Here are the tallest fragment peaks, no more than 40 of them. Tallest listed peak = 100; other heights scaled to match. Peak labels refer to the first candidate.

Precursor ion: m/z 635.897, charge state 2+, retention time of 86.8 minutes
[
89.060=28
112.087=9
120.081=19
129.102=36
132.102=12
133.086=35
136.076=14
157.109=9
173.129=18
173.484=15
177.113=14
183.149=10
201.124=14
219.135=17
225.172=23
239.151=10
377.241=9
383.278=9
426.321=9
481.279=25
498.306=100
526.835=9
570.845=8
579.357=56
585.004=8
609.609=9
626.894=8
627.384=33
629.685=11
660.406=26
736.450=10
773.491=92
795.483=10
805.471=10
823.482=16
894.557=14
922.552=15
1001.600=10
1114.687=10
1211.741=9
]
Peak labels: {"112.087": "immonium R-NH3", "132.102": "y1+", "201.124": "y2-H2O+", "219.135": "y2+", "377.241": "b6++", "383.278": "b3+", "481.279": "b4-NH3+", "498.306": "b4+", "526.835": "b9++", "626.894": "precursor-H2O++", "627.384": "precursor-NH3++", "736.450": "b6-NH3+", "773.491": "y7+", "823.482": "b7-NH3+", "922.552": "b8-NH3+", "1001.600": "y9+", "1114.687": "y10+"}
Best candidate: RLLDVRSVLSL (99%)
Mods: none
Monoisotopic mass: 1269.7769 Da
Share of listed intensity explained: 50%
Cleavages seen: 7 of 10
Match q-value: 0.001
Observed mass: 1269.779 Da

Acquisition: This one is from Homo sapiens. Recorded for this sample: run type: fraction series; strain: SK-N-MC expressing HLA-A*02:01; material: cells; health: Ewing sarcoma; treatment: interferon gamma; dose: 100 IU/mL; time: 24 h; extract: HLA class I peptides (bb7.2 immunoprecipitation); fraction: 4. The workflow contained no protease digestion step. MS/MS on Orbitrap Fusion, fragmentation by HCD.